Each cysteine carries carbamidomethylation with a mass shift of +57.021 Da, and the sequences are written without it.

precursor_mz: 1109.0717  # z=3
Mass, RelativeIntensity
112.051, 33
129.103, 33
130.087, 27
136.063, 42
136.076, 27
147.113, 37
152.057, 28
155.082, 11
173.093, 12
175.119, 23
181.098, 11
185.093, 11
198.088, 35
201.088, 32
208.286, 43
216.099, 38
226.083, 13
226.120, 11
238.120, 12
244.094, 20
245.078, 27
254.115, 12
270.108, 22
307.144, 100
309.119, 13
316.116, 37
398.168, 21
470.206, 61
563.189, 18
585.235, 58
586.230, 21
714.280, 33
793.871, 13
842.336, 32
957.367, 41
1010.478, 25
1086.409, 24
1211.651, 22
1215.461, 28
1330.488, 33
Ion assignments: no ion series assigned
Candidate sequences: unknown
Precursor neutral mass: 3324.193 Da

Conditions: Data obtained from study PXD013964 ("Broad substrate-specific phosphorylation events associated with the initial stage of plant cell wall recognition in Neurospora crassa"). The origin of the sample is Neurospora crassa. The sample: strain: FGSC 2489; genotype: wild type; medium: Vogel's salts, pre-grown on 2% sucrose; treatment: no carbon; time: 1 hour; extract: IMAC phosphopeptide enrichment. The measurements were made on Q Exactive.